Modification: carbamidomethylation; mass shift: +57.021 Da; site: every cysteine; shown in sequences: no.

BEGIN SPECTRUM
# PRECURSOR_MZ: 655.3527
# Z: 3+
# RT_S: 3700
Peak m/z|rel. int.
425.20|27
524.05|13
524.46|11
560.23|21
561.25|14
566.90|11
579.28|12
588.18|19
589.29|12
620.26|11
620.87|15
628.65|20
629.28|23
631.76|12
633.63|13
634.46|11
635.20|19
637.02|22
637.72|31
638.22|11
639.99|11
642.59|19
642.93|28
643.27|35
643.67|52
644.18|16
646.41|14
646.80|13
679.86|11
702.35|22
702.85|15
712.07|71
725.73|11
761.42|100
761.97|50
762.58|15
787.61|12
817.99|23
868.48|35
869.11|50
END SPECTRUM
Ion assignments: 761.42: y15++, 817.99: y16++, 868.48: y17++, 425.20: b4-H2O
Peptide: VETLPAGFLTIASGLMDTK (prob. 60%)
Precursor neutral mass: 1963.036 Da

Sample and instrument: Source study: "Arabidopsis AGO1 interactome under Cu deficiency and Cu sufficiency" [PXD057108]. Taxonomy: Arabidopsis thaliana. The study searches for proteins interacting with ARGONAUTE 1 (AGO1) in Arabidopsis seedlings grown under copper deficiency or copper sufficiency. Twin-Strep-tagged AGO1 complexes from independent transgenic lines were affinity purified and identified by tandem MS, with a TST-GFP line as a control for nonspecific binding. Experimental condition: strain: Col-0; material: seedlings; time: 12 days growth; extract: Strep-Tactin affinity purification of TST-AGO1 complexes. The protease here was trypsin. For these measurements the instrument was Orbitrap Fusion and fragmentation was done by CID. Expect fragment mass errors of up to 0.5 m/z.